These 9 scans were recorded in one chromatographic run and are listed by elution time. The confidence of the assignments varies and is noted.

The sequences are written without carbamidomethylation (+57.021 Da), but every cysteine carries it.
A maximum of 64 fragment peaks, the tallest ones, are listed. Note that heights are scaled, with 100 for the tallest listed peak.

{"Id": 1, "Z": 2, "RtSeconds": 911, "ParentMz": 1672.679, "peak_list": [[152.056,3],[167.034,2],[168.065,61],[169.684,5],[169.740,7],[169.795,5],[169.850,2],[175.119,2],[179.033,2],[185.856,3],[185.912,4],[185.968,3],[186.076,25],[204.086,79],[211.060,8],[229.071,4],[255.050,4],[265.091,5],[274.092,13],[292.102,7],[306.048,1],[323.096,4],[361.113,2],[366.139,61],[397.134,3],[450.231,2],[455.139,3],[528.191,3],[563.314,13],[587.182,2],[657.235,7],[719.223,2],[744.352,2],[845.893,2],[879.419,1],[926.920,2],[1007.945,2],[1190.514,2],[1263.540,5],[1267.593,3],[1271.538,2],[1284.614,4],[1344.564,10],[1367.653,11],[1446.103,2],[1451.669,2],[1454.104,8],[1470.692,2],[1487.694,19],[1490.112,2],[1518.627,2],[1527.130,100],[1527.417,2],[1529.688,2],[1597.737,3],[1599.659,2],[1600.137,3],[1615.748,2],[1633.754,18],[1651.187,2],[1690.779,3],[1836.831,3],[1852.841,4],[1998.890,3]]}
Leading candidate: YKN[+2059.7349]NSDISSTR
Posterior probability: 90%
Modifications: an N-glycan of composition HexNAc4Hex5Fuc1NeuAc1 on N3
Monoisotopic mass: 3343.3455 Da
Intensity explained: 58%
Bond coverage: 4 of 10
Order not shown by the fragments: Y1-N3, N4-D6, S8-T10
Marked peaks:
mz,ion
204.09,HexNAc oxonium
168.07,HexNAc-2H2O oxonium
366.14,HexHexNAc oxonium
186.08,HexNAc-H2O oxonium
1487.69,Y1
1633.75,Y1+Fuc
274.09,NeuAc-H2O oxonium
563.31,y5
292.10,NeuAc oxonium
657.24,HexHexNAcNeuAc oxonium
1852.84,Y3
1284.61,Y0
528.19,Hex2HexNAc oxonium
1690.78,Y2
1836.83,Y2+Fuc
926.92,Y3^2
450.23,y4
1007.95,Y4^2
744.35,Y1^2
845.89,Y2^2
175.12,y1
879.42,y8

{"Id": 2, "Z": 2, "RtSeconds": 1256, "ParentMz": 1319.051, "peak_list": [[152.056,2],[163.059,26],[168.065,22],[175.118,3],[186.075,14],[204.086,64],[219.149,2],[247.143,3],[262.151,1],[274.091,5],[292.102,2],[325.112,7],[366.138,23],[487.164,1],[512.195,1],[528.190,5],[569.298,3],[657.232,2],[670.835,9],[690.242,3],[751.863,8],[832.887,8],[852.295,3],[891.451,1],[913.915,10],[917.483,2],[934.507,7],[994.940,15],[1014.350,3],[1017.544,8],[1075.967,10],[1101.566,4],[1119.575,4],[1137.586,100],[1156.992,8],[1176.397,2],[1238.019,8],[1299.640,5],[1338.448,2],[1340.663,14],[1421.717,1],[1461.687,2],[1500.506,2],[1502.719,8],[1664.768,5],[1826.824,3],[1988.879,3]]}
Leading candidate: FVLQNASR carrying about 1703 Da of N-glycan of unsettled composition
Posterior probability: 90%
Marked peaks:
mz,ion
1137.59,Y1
204.09,HexNAc oxonium
366.14,HexHexNAc oxonium
168.07,HexNAc-2H2O oxonium
186.08,HexNAc-H2O oxonium
1340.66,Y2
913.92,Y5^2
670.84,Y2^2
751.86,Y3^2
832.89,Y4^2
1502.72,Y3
934.51,Y0
528.19,Hex2HexNAc oxonium
1664.77,Y4
1826.82,Y5
569.30,Y1^2
247.14,b2
175.12,y1
219.15,a2
262.15,y2

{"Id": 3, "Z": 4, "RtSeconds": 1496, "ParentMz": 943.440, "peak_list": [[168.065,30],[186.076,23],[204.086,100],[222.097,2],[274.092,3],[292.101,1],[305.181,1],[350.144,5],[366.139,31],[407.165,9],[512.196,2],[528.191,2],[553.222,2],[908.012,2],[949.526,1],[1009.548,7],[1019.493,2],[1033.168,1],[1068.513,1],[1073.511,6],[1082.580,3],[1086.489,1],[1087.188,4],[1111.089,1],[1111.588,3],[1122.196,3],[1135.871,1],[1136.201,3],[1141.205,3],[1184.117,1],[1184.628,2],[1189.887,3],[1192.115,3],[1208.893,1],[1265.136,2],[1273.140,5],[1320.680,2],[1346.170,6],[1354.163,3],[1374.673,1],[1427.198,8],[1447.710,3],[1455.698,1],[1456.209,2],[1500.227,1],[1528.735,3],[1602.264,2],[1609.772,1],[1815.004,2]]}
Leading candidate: not identified

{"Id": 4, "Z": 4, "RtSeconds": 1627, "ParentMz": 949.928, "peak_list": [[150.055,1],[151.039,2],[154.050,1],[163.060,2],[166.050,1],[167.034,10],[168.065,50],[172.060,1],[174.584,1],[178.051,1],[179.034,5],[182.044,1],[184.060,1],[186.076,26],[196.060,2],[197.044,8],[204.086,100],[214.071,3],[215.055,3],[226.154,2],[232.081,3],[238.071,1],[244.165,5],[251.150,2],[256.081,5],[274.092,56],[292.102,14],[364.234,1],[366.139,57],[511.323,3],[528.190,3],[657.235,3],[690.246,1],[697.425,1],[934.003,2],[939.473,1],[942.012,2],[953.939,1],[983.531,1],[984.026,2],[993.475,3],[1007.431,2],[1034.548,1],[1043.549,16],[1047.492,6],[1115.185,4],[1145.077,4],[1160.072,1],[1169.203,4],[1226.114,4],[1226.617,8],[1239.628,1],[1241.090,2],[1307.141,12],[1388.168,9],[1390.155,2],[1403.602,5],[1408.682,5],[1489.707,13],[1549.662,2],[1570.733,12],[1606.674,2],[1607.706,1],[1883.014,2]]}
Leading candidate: LHINHNN[+1913.6770]LTESVGPLPK
Posterior probability: 90%
Modifications: an N-glycan of composition HexNAc4Hex5NeuAc1 on N7
Monoisotopic mass: 3795.6831 Da
Intensity explained: 74%
Bond coverage: 5 of 16
Order not shown by the fragments: L1-H2, N4-E10, S11-V12, G13-L15, P16-K17
Marked peaks:
mz,ion
204.09,HexNAc oxonium
366.14,HexHexNAc oxonium
274.09,NeuAc-H2O oxonium
168.07,HexNAc-2H2O oxonium
186.08,HexNAc-H2O oxonium
1043.55,Y1^2
292.10,NeuAc oxonium
1307.14,Y4^2
1388.17,Y5^2
1226.62,Y3^2 M+1
244.17,y2
1226.11,Y3^2
528.19,Hex2HexNAc oxonium
511.32,y5
657.24,HexHexNAcNeuAc oxonium
251.15,b2
226.15,y2-H2O
1883.01,Y0
942.01,Y0^2
697.43,y7
364.23,b3
939.47,b8-NH3

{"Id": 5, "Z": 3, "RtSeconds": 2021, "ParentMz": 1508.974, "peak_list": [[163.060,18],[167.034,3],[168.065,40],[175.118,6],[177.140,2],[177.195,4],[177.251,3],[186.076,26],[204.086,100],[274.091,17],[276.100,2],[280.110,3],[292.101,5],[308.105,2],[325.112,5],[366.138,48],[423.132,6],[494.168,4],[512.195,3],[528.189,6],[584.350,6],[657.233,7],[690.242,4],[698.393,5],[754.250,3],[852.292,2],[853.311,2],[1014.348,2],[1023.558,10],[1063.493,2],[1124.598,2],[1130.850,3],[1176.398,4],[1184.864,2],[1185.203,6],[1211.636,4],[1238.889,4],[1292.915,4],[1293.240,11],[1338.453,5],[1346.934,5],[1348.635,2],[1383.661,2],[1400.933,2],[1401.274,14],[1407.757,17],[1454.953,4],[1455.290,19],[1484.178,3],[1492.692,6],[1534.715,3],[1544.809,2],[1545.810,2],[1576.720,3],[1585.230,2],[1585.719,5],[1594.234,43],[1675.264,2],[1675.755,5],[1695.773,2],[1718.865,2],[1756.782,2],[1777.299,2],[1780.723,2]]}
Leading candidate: CFDAMEVDALNSSHPVSTPVENPAQIR plus an N-glycan near 1541 Da; its composition is open
Posterior probability: 90%
Marked peaks:
mz,ion
204.09,HexNAc oxonium
366.14,HexHexNAc oxonium
1594.23,Y1^2
168.07,HexNAc-2H2O oxonium
186.08,HexNAc-H2O oxonium
1407.76,y13
1293.24,Y5^3 M+1
1023.56,y9
528.19,Hex2HexNAc oxonium
423.13,b3
1185.20,Y3^3 M+1
1492.69,Y0^2
175.12,y1
584.35,y5
698.39,y6
1211.64,y11
494.17,b4
1292.92,Y5^3
1238.89,Y4^3
280.11,a2
754.25,b6
1130.85,Y2^3
1695.77,Y2^2
308.11,b2
1124.60,y10
1184.86,Y3^3
1545.81,y14 M+1
853.31,b7
1718.87,y16
1544.81,y14

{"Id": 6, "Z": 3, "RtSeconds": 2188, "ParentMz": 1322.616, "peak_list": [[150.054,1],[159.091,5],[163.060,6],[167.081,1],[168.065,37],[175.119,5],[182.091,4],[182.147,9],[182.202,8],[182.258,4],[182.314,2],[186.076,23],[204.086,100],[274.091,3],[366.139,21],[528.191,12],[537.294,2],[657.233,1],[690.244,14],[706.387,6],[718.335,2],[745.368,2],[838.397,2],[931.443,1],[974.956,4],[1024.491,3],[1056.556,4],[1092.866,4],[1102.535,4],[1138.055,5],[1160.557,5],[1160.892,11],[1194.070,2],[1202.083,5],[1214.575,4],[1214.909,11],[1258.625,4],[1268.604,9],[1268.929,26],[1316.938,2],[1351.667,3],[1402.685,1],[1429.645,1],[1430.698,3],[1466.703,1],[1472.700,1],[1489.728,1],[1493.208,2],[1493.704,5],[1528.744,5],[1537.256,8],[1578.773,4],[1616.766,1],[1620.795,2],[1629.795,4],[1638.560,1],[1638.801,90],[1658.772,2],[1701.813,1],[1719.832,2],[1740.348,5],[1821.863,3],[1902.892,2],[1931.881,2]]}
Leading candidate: VN[+892.3172]GTWLQAGVVSWGEGCAQPNRPGIYTR
Posterior probability: 90%
Modifications: an N-glycan of composition HexNAc2Hex3 on N2
Monoisotopic mass: 3964.8160 Da
Intensity explained: 82%
Bond coverage: 14 of 27
Order not shown by the fragments: V1-N2, G3-T4, G9-V10, G14-E15, G16-Q19, P20-R22, P23-T27
Marked peaks:
mz,ion
204.09,HexNAc oxonium
1638.80,Y1^2
168.07,HexNAc-2H2O oxonium
1268.93,Y4^3 M+1
186.08,HexNAc-H2O oxonium
366.14,HexHexNAc oxonium
528.19,Hex2HexNAc oxonium
1160.89,Y2^3 M+1
1214.91,Y3^3 M+1
1268.60,Y4^3
1537.26,Y0^2
706.39,y6
175.12,y1
159.09,imm. W
1740.35,Y2^2
1138.06,y21^2
1202.08,y22^2
1160.56,Y2^3
1102.54,y20^2
1214.58,Y3^3
1092.87,Y1^3
1056.56,y9-NH3
1258.63,y23^2
974.96,y17^2
1430.70,y26^2
1024.49,y18^2
1351.67,y24^2
1931.88,y17-NH3
745.37,y13^2
537.29,y9^2
1658.77,y15-NH3
838.40,y15^2
1472.70,y13-NH3
1489.73,y13
931.44,y16^2

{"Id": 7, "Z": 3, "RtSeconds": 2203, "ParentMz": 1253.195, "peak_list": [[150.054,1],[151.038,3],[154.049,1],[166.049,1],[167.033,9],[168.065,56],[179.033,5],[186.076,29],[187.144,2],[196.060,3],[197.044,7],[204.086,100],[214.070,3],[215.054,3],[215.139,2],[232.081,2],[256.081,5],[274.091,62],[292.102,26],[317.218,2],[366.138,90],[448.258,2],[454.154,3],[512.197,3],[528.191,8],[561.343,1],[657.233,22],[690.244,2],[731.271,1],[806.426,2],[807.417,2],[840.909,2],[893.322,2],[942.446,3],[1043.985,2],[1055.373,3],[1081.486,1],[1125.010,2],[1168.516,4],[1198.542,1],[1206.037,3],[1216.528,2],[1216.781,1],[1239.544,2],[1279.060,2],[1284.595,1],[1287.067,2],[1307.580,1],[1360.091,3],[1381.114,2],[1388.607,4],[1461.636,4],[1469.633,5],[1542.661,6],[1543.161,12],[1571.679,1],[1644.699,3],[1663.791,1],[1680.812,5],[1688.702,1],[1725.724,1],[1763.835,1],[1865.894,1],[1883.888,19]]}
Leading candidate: TLLNASCDNMLMGIK carrying about 2077 Da of N-glycan of unsettled composition
Posterior probability: 90%
Marked peaks:
mz,ion
204.09,HexNAc oxonium
366.14,HexHexNAc oxonium
168.07,HexNAc-2H2O oxonium
186.08,HexNAc-H2O oxonium
1883.89,Y1
528.19,Hex2HexNAc oxonium
1680.81,Y0
1168.52,y10
942.45,Y1^2
512.20,HexHexNAcFuc oxonium
1206.04,Y4^2
1287.07,Y5^2
806.43,y7
317.22,y3
448.26,y4
1125.01,Y3^2
1239.54,y11
187.14,a2
1216.53,b11-NH3
1043.99,Y2^2
840.91,Y0^2
215.14,b2
1081.49,y9
561.34,y5

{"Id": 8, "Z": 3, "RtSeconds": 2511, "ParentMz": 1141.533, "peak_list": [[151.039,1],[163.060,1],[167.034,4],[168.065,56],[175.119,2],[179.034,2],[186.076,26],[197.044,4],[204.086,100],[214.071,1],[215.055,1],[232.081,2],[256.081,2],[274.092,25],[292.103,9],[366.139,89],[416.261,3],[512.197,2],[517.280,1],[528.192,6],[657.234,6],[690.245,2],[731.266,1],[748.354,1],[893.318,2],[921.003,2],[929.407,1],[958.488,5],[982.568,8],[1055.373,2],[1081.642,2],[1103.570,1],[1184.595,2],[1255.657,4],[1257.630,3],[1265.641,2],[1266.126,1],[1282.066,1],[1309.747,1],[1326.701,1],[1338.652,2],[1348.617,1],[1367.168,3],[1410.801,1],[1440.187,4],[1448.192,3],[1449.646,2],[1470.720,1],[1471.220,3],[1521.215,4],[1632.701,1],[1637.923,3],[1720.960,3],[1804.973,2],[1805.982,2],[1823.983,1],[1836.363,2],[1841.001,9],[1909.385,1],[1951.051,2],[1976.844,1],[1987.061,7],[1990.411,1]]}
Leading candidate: NLTEVVPQLLDQLR with an N-glycan of about 1785 Da, composition not settled
Posterior probability: 90%
Marked peaks:
mz,ion
204.09,HexNAc oxonium
366.14,HexHexNAc oxonium
168.07,HexNAc-2H2O oxonium
186.08,HexNAc-H2O oxonium
1841.00,Y1
982.57,y8
528.19,Hex2HexNAc oxonium
1637.92,Y0
416.26,y3
1184.60,Y4^2
1081.64,y9
175.12,y1
921.00,Y1^2
1103.57,Y3^2
1410.80,y12
1309.75,y11

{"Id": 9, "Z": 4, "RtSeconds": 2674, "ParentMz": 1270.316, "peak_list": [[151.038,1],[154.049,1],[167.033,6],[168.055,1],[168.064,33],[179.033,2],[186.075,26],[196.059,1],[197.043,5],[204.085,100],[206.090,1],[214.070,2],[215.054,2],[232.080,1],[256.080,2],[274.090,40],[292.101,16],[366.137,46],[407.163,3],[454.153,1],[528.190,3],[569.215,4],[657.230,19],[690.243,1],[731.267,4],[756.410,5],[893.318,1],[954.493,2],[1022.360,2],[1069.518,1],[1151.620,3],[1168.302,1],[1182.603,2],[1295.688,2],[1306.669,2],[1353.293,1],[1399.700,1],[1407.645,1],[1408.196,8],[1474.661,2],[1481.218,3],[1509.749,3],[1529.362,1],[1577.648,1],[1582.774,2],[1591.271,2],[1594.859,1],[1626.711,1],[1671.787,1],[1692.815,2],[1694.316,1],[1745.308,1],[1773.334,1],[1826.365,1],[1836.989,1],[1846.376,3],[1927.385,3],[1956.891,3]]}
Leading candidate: AFEN[+2465.8937]VTDLQWLILDHNLLENSK
Posterior probability: 90%
Modifications: an N-glycan of composition HexNAc6Hex5Fuc1NeuAc1 on N4
Monoisotopic mass: 5077.2219 Da
Intensity explained: 80%
Bond coverage: 5 of 21
Order not shown by the fragments: A1-Q9, W10-L11, H15-K22
Marked peaks:
mz,ion
204.09,HexNAc oxonium
366.14,HexHexNAc oxonium
274.09,NeuAc-H2O oxonium
168.06,HexNAc-2H2O oxonium
186.08,HexNAc-H2O oxonium
657.23,HexHexNAcNeuAc oxonium
292.10,NeuAc oxonium
1408.20,Y1^2
1481.22,Y1+Fuc^2
1509.75,Y2^2
528.19,Hex2HexNAc oxonium
1182.60,y10
954.49,y8
1306.67,Y0^2
1295.69,y11
1582.77,Y2+Fuc^2
1069.52,y9
1594.86,y13
1671.79,Y4^2

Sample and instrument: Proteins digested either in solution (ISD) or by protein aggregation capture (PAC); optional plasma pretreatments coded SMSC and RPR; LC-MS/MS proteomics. The sample was digested using trypsin. The data were collected using HCD fragmentation.